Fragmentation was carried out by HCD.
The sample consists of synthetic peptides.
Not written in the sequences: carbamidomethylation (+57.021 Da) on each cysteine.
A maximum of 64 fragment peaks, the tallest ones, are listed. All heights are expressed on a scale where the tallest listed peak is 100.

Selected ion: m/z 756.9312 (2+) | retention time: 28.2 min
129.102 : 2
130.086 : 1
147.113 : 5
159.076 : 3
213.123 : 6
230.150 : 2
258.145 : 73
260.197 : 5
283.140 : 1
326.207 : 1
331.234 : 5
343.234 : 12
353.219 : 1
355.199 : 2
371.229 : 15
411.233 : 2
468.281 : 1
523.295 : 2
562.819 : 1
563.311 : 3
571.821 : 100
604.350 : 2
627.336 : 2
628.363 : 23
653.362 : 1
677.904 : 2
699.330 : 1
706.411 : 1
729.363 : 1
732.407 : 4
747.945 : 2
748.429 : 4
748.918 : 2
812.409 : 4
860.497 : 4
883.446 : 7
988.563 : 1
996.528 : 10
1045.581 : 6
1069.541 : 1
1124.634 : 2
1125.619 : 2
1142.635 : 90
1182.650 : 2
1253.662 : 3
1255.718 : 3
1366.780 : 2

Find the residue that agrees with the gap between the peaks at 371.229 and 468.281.
The peaks are 97.052 apart, matching proline (P) with residue mass 97.053.

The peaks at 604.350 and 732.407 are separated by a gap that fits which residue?
The residue matching the gap of 128.057 is glutamine (Q), residue mass 128.059.

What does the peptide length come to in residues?
14 residues in total.

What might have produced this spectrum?
TGVIPGQKQCIALK 99%

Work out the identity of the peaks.
- 129.102: y1-H2O
- 130.086: y1-NH3
- 147.113: y1
- 159.076: b2
- 230.150: a3
- 258.145: b3
- 260.197: y2
- 283.140: int PGQ
- 331.234: y3
- 343.234: a4
- 353.219: b4-H2O
- 371.229: b4
- 411.233: int PGQK
- 468.281: b5
- 523.295: y9^2
- 563.311: y10-NH3^2
- 571.821: y10^2
- 604.350: y5
- 627.336: b12^2
- 628.363: y11^2
- 653.362: b7
- 677.904: y12^2
- 706.411: y13^2
- 732.407: y6
- 860.497: y7
- 988.563: y8
- 1045.581: y9
- 1069.541: b10
- 1142.635: y10
- 1253.662: b12
- 1255.718: y11

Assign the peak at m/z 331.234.
The peak at m/z 331.234 is assigned to y3, which represents the last 3 residues (ALK), charge 1+.

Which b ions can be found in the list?
b2, b3, b4, b5, b7, b10 and b12.

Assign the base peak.
That peak, m/z 571.821, is y10^2: the last 10 residues (PGQKQCIALK), charge 2+.